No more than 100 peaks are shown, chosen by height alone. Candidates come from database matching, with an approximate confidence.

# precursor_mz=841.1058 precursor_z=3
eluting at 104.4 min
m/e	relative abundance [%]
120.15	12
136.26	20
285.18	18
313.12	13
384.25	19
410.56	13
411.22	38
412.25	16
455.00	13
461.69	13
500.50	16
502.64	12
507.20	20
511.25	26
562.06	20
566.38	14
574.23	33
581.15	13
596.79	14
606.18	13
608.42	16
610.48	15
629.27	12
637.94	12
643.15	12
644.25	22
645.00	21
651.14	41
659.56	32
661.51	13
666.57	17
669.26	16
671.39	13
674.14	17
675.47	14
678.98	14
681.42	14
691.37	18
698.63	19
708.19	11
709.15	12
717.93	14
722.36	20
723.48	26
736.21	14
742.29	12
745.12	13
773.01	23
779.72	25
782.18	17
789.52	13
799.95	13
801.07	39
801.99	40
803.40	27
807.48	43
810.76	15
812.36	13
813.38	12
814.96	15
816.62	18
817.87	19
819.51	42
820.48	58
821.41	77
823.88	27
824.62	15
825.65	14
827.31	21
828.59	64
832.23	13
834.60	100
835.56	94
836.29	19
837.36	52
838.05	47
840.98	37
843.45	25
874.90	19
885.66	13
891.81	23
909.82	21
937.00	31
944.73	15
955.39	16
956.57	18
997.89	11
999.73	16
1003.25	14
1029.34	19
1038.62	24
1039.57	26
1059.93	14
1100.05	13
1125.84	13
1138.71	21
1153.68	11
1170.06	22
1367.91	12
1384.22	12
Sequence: AAGLVDTLSGPGPFTVFAPTDAAFAK
Probability correct: 90%
Modified residues: none | Calculated monoisotopic mass: 2520.2900 Da | Error: +2.2 ppm | Cleavages seen: 5 of 25 | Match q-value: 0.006 | Precursor neutral mass: 2520.296 Da | Residues whose order the peaks leave open: A1-S9, G10-G12, P13-V16, F17-A18, T20-K26
Annotated peaks:
- 120.15: imm(F)
- 723.48: y7
- 742.29: y14(2+) or b16(2+)
- 820.48: y8
- 828.59: b9
- 1038.62: y10
- 1039.57: b12

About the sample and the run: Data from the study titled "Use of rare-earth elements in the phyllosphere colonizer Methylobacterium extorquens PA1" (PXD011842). The origin of the sample is Methylorubrum extorquens PA1. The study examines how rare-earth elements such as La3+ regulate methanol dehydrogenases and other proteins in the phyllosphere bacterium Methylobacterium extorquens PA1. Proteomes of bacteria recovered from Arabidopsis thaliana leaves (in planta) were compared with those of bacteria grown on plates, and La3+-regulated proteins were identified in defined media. Sample conditions: strain: PA1; material: bacterial cells; setting: in planta (Arabidopsis thaliana phyllosphere). Proteins were subjected to digestion with trypsin. Spectra were recorded on Orbitrap Fusion using HCD fragmentation. Expect fragment mass errors of up to 0.5 m/z.